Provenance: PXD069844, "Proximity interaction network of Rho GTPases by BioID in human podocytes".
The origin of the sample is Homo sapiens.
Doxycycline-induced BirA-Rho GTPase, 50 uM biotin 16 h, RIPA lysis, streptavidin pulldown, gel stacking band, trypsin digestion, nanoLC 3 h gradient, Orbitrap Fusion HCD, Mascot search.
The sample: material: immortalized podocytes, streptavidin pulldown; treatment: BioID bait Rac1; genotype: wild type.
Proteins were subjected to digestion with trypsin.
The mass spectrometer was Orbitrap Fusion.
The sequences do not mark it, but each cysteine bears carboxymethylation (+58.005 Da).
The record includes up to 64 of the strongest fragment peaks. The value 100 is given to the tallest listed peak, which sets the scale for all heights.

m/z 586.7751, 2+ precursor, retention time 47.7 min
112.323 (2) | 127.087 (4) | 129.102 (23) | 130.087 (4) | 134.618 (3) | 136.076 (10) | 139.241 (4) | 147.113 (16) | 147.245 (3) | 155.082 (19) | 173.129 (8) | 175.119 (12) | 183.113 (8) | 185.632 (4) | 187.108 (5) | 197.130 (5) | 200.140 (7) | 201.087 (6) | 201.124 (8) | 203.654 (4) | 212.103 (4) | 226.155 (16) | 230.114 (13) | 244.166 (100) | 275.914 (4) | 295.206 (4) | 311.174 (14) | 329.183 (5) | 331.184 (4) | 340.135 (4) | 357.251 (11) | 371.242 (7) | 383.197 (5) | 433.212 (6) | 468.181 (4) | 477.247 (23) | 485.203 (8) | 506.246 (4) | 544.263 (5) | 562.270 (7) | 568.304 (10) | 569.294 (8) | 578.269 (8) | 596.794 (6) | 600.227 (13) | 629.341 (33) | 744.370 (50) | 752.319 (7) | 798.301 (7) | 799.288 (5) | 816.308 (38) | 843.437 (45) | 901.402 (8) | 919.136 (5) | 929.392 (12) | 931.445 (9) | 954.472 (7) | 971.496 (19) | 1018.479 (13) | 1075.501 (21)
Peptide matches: {"PGSNEDTDIPK": "99%"}
Mods: none
Elemental formula: C48H77N13O21
Monoisotopic mass: 1171.5357 Da
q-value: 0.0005
Source protein: Thioredoxin-like protein 1 (TXNL1, O43396)
Location: 111-121
Species: Homo sapiens
Neutral mass: 1171.536 Da
Stretches of unproven order: N4-E5, T7-D8
Annotated peaks:
127.087: a2+
129.102: y1-H2O+
130.087: y1-NH3+
147.113: y1+
155.082: b2+
226.155: y2-H2O+
244.166: y2+
357.251: y3+
468.181: b5-NH3+
485.203: b5+
578.269: precursor-NH3++
600.227: b6+
798.301: b8-H2O+
799.288: b8-NH3+
816.308: b8+
901.402: a9+
929.392: b9+
931.445: y8+
1018.479: y9+
1075.501: y10+